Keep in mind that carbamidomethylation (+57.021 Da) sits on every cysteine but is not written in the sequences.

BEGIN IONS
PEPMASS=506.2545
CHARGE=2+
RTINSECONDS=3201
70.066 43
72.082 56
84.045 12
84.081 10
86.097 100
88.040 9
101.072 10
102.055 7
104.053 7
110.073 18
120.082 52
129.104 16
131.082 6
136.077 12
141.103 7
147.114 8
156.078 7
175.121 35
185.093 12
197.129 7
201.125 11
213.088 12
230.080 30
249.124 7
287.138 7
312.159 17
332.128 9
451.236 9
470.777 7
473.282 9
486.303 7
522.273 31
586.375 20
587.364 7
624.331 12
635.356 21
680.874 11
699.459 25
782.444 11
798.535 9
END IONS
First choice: DNFLAFER, probability 99%
Modified residues: none | Formula: C46H66N12O14 | Calculated mass: 1010.4821 Da | Explained intensity: 44% | Source protein: Sec1 family domain-containing protein 2 (SCFD2, Q8WU76) | Order taken from the database: D1-N2, F6-E7
Fragment ions: {"imm. E-H2O": 84.05, "imm. L/I": 86.10, "a1+": 88.04, "imm. E": 102.06, "imm. F": 120.08, "y1+": 175.12, "b2+": 230.08, "y2-NH3+": 287.14, "y3+": 451.24, "y4+": 522.27, "y5+": 635.36}

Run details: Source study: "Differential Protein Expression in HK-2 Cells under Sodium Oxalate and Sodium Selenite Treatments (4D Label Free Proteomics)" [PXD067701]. This sample is of Homo sapiens origin. Enzymatic digestion was performed using trypsin. Recorded with HCD fragmentation (instrument: Q Exactive).